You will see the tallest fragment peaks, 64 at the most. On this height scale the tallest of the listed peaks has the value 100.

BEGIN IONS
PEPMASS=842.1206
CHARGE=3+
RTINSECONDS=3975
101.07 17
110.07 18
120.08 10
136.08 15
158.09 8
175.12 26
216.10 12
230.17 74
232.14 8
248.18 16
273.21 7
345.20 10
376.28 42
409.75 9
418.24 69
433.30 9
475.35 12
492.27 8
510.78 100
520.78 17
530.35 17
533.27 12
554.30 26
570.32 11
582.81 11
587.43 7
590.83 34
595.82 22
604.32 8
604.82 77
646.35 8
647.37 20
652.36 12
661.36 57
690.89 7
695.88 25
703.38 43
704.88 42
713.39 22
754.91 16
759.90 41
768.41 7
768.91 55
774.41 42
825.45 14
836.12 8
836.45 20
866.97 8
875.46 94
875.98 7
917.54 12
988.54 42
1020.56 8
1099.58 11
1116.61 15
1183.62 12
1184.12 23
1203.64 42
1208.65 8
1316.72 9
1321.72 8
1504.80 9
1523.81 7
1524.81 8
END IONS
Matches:
  (tmt)-K(tmt)AC(cam)SDSTLSQITAGLDSVGR (99%)
Chemical formula: C99[13C]8H184N28[15N]2O37S | Monoisotopic mass: 2523.3368 Da | Mass error: +1.2 ppm | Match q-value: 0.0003 | Protein: Guanine nucleotide binding protein (G protein), beta polypeptide 4b (GNB4, I3IZQ2) | Position in protein: 42-61 | Observed mass: 2523.340 Da | Order not shown by the fragments: A2-C3, S4-D5, S17-V18
Annotated peaks:
b5^2	510.78
y9	875.46
b7^2	604.82
tag ion	230.17
y4	418.24
b8^2	661.36
b10^2	768.91
y7	703.38
y12	1203.64
y8	774.41
y10	988.54
b9^2	704.88
b10-18^2	759.90
b6^2	554.30
y1	175.12
b9-18^2	695.88
b7-18^2	595.82
parent-17^3	836.45
imm(Q)	101.07
y11	1116.61
b11^2	825.45
internal-SQ	216.10
b8-18^2	652.36
y5	533.27
y11-17	1099.58
y13	1316.72
b3^2	409.75
y15	1504.80
b12-18^2	866.97
b5	1020.56
y2	232.14
b8	1321.72
y1-17	158.09
b7	1208.65
parent-18^3	836.12
y6	646.35
b1	587.43
b12^2	875.98

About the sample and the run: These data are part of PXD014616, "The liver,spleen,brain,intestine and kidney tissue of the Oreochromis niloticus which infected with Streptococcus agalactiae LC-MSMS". Origin (species): Oreochromis niloticus niloticus. Sample details: fraction: 5. The peptides result from digestion with trypsin. Instrument and fragmentation method: Q Exactive, HCD.